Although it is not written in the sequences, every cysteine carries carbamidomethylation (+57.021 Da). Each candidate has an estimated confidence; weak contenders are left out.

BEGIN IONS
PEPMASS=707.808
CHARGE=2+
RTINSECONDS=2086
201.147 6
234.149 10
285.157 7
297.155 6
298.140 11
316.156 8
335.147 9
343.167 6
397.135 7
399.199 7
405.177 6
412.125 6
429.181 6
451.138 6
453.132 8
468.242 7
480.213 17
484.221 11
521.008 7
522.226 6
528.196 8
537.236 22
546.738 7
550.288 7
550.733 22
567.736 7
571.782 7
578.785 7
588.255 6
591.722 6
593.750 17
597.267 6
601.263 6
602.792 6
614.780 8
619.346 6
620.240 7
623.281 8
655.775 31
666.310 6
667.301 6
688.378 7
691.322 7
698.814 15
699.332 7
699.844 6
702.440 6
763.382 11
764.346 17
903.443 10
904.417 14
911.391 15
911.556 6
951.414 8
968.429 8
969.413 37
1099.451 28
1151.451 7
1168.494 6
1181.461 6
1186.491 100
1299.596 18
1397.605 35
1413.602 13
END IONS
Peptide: NLSMGM(ox)NLGN(deam)MSK selected as M+1 (tentative); else N(deam)LSMGM(ox)NLGN(deam)MSK (speculative)
Deamidation and a 13C precursor both add about 1 Da.
Neutral mass: 1413.601 Da (M+1 peak)
Fragment matches, assuming the first:
- 1186.49: y11
- 1099.45: y10
- 537.24: y5
- 1299.60: y12
- 480.21: y4
- 593.75: y11 2+
- 764.35: y7
- 911.39: y8
- 904.42: y9-CH4SO
- 298.14: b3-NH3
- 234.15: y2
- 968.43: y9
- 285.16: internal NLG
- 297.16: b3-H2O
- 429.18: b4-NH3
- 1168.49: y11-H2O

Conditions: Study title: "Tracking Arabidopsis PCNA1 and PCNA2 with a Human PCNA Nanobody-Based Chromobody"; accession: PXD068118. This sample is of Arabidopsis thaliana origin. Sample conditions: material: flower buds; genotype: pPCNA1-PCNA1-TagRFP expressing; treatment: pull-down with RFP-Trap; extract: formaldehyde cross-linked RFP-Trap immunoprecipitate. Proteolysis was carried out with trypsin. For these measurements the instrument was timsTOF Pro 2.